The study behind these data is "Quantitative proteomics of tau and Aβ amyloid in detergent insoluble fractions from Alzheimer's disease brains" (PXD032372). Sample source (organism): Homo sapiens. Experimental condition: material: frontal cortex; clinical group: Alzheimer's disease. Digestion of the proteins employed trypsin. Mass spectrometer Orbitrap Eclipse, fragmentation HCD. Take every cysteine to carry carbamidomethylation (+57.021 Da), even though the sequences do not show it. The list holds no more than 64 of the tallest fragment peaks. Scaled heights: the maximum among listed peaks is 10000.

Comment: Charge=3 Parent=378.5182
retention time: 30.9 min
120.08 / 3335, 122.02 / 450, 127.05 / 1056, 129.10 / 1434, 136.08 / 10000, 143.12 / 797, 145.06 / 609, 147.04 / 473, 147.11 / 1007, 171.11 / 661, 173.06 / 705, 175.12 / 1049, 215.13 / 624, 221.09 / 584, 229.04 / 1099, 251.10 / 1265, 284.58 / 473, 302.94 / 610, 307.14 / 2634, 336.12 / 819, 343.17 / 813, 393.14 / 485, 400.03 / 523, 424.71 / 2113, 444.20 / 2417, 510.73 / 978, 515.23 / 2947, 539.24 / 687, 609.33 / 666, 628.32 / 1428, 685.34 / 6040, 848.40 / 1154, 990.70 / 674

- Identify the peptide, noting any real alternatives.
  IGDYGLAHCK (99%)

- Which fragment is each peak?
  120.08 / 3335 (unassigned), 122.02 / 450 (unassigned), 127.05 / 1056 (unassigned), 129.10 / 1434 (y1-H2O), 136.08 / 10000 (Imm-Y), 143.12 / 797 (a2), 145.06 / 609 (int(GD-CO)), 147.04 / 473 (unassigned), 147.11 / 1007 (y1), 171.11 / 661 (b2), 173.06 / 705 (int(GD)), 175.12 / 1049 (unassigned), 215.13 / 624 (unassigned), 221.09 / 584 (int(YG)), 229.04 / 1099 (unassigned), 251.10 / 1265 (unassigned), 284.58 / 473 (unassigned), 302.94 / 610 (unassigned), 307.14 / 2634 (y2), 336.12 / 819 (int(GDY)), 343.17 / 813 (y6^2), 393.14 / 485 (int(GDYG)), 400.03 / 523 (unassigned), 424.71 / 2113 (y7^2), 444.20 / 2417 (y3), 510.73 / 978 (y9^2), 515.23 / 2947 (y4), 539.24 / 687 (unassigned), 609.33 / 666 (unassigned), 628.32 / 1428 (y5), 685.34 / 6040 (y6), 848.40 / 1154 (y7), 990.70 / 674 (unassigned)